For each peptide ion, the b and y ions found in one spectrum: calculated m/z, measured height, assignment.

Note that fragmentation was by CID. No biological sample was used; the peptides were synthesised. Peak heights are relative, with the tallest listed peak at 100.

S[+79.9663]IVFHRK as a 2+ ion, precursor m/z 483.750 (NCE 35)
(147.11, 3) "y1"
(281.09, 8) "b2"
(294.17, 7) "y4^2+"
(303.21, 15) "y2"
(343.71, 68) "y5^2+"
(380.16, 25) "b3"
(400.25, 100) "y6^2+"
(410.70, 2) "b6^2+"
(440.27, 27) "y3"
(527.23, 3) "b4"
(587.34, 68) "y4"
(664.29, 10) "b5"
(686.41, 24) "y5"
(820.39, 9) "b6"

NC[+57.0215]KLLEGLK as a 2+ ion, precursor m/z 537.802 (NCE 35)
(260.20, 4) "y2"
(275.08, 1) "b2"
(317.22, 59) "y3"
(379.70, 1) "b6^2+"
(400.77, 3) "y7^2+"
(403.18, 24) "b3"
(408.21, 9) "b7^2+"
(446.26, 48) "y4"
(464.75, 7) "b8^2+"
(480.78, 84) "y8^2+"
(516.26, 26) "b4"
(559.34, 51) "y5"
(629.34, 23) "b5"
(672.43, 100) "y6"
(758.39, 30) "b6"
(815.41, 8) "b7"
(928.49, 26) "b8"
(960.55, 3) "y8"

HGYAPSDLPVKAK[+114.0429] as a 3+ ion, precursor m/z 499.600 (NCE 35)
(328.71, 49) "y5^2+"
(364.65, 6) "b7^2+"
(385.25, 8) "y6^2+"
(421.20, 9) "b8^2+"
(429.19, 6) "b4"
(442.76, 1) "y7^2+"
(460.29, 7) "y3"
(469.72, 3) "b9^2+"
(559.36, 6) "y4"
(583.30, 6) "b11^2+"
(613.27, 2) "b6"
(656.41, 100) "y5"
(728.30, 33) "b7"
(841.38, 16) "b8"

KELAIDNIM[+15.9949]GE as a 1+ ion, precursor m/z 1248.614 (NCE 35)
(371.23, 3) "b3"
(442.27, 3) "b4"
(465.20, 1) "y4"
(555.35, 24) "b5"
(579.24, 3) "y5"
(670.38, 97) "b6"
(694.27, 4) "y6"
(784.42, 15) "b7"
(807.36, 9) "y7"
(878.39, 8) "y8"
(897.50, 100) "b8"
(991.48, 15) "y9"
(1044.54, 41) "b9"
(1101.56, 26) "b10"
(1120.52, 9) "y10"

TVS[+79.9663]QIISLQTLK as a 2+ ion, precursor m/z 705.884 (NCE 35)
(201.12, 1) "b2"
(260.20, 2) "y2"
(361.24, 15) "y3"
(368.12, 2) "b3"
(401.76, 1) "y7^2+"
(458.30, 2) "y8^2+"
(489.30, 27) "y4"
(496.18, 4) "b4"
(522.33, 8) "y9^2+"
(602.39, 45) "y5"
(605.83, 10) "y10^2+"
(609.26, 25) "b5"
(655.36, 3) "y11^2+"
(689.42, 100) "y6"
(722.35, 7) "b6"
(802.50, 70) "y7"
(809.38, 3) "b7"
(915.59, 15) "y8"
(922.46, 3) "b8"
(1043.65, 4) "y9"
(1050.52, 3) "b9"
(1151.57, 2) "b10"
(1210.64, 13) "y10"
(1264.65, 2) "b11"

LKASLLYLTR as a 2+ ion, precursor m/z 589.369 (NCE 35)
(175.12, 2) "y1"
(242.19, 13) "b2"
(276.17, 4) "y2"
(313.22, 7) "b3"
(389.25, 8) "y3"
(400.26, 3) "b4"
(433.26, 17) "y7^2+"
(513.34, 13) "b5"
(532.83, 18) "y9^2+"
(552.31, 24) "y4"
(626.42, 12) "b6"
(665.40, 27) "y5"
(778.48, 12) "y6"
(789.49, 7) "b7"
(865.51, 30) "y7"
(902.57, 7) "b8"
(936.55, 100) "y8"
(1003.62, 6) "b9"

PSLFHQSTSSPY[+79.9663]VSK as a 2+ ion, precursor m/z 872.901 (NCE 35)
(298.18, 4) "b3"
(333.21, 5) "y3"
(399.20, 3) "b7^2+"
(424.18, 1) "y7^2+"
(445.24, 7) "b4"
(474.71, 3) "y8^2+"
(493.24, 3) "b9^2+"
(518.22, 4) "y9^2+"
(536.76, 3) "b10^2+"
(576.24, 4) "y4"
(582.30, 17) "b5"
(585.28, 5) "b11^2+"
(650.78, 13) "y11^2+"
(673.30, 64) "y5"
(706.80, 18) "b12^2+"
(710.36, 37) "b6"
(724.32, 21) "y12^2+"
(756.33, 18) "b13^2+"
(760.33, 33) "y6"
(780.86, 26) "y13^2+"
(797.39, 25) "b7"
(799.85, 20) "b14^2+"
(824.37, 100) "y14^2+"
(847.36, 17) "y7"
(898.44, 15) "b8"
(948.41, 21) "y8"
(985.47, 19) "b9"
(1035.44, 34) "y9"
(1072.51, 37) "b10"
(1163.50, 1) "y10"
(1169.56, 3) "b11"
(1300.56, 30) "y11"
(1412.59, 12) "b12"
(1447.63, 8) "y12"
(1511.66, 19) "b13"
(1598.69, 4) "b14"

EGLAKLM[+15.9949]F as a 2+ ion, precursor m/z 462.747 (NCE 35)
(166.09, 100) "y1"
(187.07, 4) "b2"
(277.65, 4) "y4^2+"
(300.16, 7) "b3"
(313.12, 73) "y2"
(369.71, 17) "y6^2+"
(371.19, 87) "b4"
(380.21, 23) "b7^2+"
(398.23, 3) "y7^2+"
(426.21, 49) "y3"
(499.29, 3) "b5"
(554.30, 89) "y4"
(612.37, 3) "b6"
(625.34, 34) "y5"
(738.42, 4) "y6"
(759.41, 61) "b7"

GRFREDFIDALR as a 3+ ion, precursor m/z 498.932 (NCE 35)
(175.12, 4) "y1"
(259.15, 3) "b4^2+"
(288.20, 2) "y2"
(294.18, 1) "y5^2+"
(323.67, 10) "b5^2+"
(359.24, 25) "y3"
(367.71, 14) "y6^2+"
(381.19, 100) "b6^2+"
(425.23, 3) "y7^2+"
(454.72, 19) "b7^2+"
(474.27, 24) "y4"
(489.75, 12) "y8^2+"
(511.26, 1) "b8^2+"
(517.30, 1) "b4"
(567.80, 1) "y9^2+"
(568.78, 40) "b9^2+"
(587.35, 8) "y5"
(604.30, 18) "b10^2+"
(641.33, 11) "y10^2+"
(646.34, 4) "b5"
(660.84, 19) "b11^2+"
(719.38, 2) "y11^2+"
(734.42, 49) "y6"
(761.37, 2) "b6"
(849.45, 3) "y7"

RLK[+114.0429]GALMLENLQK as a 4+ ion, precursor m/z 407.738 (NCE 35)
(147.11, 13) "y1"
(171.45, 2) "b3^3+"
(194.63, 1) "y3^2+"
(214.13, 1) "b5^3+"
(251.65, 9) "y4^2+"
(256.67, 5) "b3^2+"
(270.19, 12) "b2"
(275.17, 11) "y2"
(285.18, 3) "b4^2+"
(295.51, 19) "b7^3+"
(316.17, 8) "y5^2+"
(320.70, 9) "b5^2+"
(333.20, 29) "b8^3+"
(372.72, 19) "y6^2+"
(376.22, 49) "b9^3+"
(377.24, 71) "b6^2+"
(388.26, 34) "y3"
(414.23, 4) "b10^3+"
(438.24, 5) "y7^2+"
(442.76, 100) "b7^2+"
(451.93, 24) "b11^3+"
(453.59, 3) "y11^3+"
(491.28, 5) "y12^3+"
(494.78, 19) "y8^2+"
(499.30, 37) "b8^2+"
(502.30, 50) "y4"
(512.33, 4) "b3"
(530.30, 2) "y9^2+"
(558.81, 4) "y10^2+"
(563.82, 17) "b9^2+"
(569.35, 1) "b4"
(620.85, 23) "b10^2+"
(631.34, 55) "y5"
(640.39, 1) "b5"
(677.39, 6) "b11^2+"
(744.43, 12) "y6"
(753.47, 2) "b6"

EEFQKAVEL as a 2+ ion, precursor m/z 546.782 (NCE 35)
(259.09, 12) "b2"
(261.14, 65) "y2"
(344.21, 4) "y6^2+"
(360.21, 18) "y3"
(406.16, 5) "b3"
(416.71, 5) "b7^2+"
(417.74, 26) "y7^2+"
(431.25, 11) "y4"
(481.23, 63) "b8^2+"
(482.26, 28) "y8^2+"
(534.22, 5) "b4"
(559.34, 53) "y5"
(662.31, 5) "b5"
(687.40, 18) "y6"
(733.35, 12) "b6"
(832.42, 100) "b7"
(834.47, 37) "y7"
(961.46, 30) "b8"
(963.51, 2) "y8"

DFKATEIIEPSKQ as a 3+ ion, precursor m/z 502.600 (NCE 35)
(147.08, 2) "y1"
(230.13, 9) "y4^2+"
(263.10, 1) "b2"
(275.17, 1) "y2"
(294.65, 5) "y5^2+"
(351.20, 12) "y6^2+"
(362.20, 2) "y3"
(391.20, 4) "b3"
(403.21, 6) "b7^2+"
(407.74, 3) "y7^2+"
(459.26, 100) "y4"
(524.27, 47) "b9^2+"
(563.28, 2) "b5"
(572.80, 1) "b10^2+"
(588.30, 33) "y5"
(616.31, 1) "b11^2+"
(622.35, 3) "y11^2+"
(680.36, 21) "b12^2+"
(692.33, 8) "b6"
(701.38, 6) "y6"
(805.41, 33) "b7"
(918.49, 11) "b8"
(1047.54, 5) "b9"

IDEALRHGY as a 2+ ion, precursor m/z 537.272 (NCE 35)
(182.08, 8) "y1"
(229.12, 19) "b2"
(239.10, 14) "y2"
(349.70, 2) "b6^2+"
(358.16, 18) "b3"
(376.16, 27) "y3"
(418.22, 22) "b7^2+"
(423.22, 100) "y7^2+"
(429.20, 20) "b4"
(446.74, 68) "b8^2+"
(480.73, 86) "y8^2+"
(532.26, 17) "y4"
(645.35, 41) "y5"
(698.38, 38) "b6"
(716.38, 46) "y6"
(835.44, 29) "b7"
(845.43, 38) "y7"
(892.46, 5) "b8"
(960.45, 21) "y8"